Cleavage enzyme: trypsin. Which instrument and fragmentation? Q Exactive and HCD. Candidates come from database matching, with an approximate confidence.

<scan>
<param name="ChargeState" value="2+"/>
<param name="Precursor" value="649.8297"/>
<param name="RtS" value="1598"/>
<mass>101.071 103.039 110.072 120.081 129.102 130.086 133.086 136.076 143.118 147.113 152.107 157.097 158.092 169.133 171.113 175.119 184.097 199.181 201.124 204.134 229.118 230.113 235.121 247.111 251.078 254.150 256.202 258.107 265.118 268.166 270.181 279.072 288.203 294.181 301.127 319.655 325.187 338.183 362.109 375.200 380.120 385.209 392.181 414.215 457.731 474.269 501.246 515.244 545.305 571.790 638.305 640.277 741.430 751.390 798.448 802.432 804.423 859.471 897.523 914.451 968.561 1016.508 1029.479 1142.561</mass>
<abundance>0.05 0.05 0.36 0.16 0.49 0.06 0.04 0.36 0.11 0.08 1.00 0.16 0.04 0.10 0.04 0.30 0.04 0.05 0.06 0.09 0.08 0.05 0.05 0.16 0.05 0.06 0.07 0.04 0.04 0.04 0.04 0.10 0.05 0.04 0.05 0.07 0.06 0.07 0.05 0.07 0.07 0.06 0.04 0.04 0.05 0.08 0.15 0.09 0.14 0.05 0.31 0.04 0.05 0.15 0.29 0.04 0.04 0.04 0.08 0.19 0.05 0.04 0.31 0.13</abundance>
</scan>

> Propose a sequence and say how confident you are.
GVIDYLHYYR (99%)

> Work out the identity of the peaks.
m/z 110.07: imm(H)
m/z 129.10: a2
m/z 136.08: imm(Y)
m/z 157.10: b2
m/z 158.09: y1-NH3
m/z 175.12: y1
m/z 201.12: int. ID-CO
m/z 229.12: int. ID
m/z 270.18: b3
m/z 338.18: y2
m/z 385.21: b4
m/z 392.18: int. IDY
m/z 414.22: int. YLH
m/z 457.73: y6++
m/z 501.25: y3
m/z 515.24: y7++
m/z 571.79: y8++
m/z 638.31: y4
m/z 751.39: y5
m/z 914.45: y6
m/z 1029.48: y7
m/z 1142.56: y8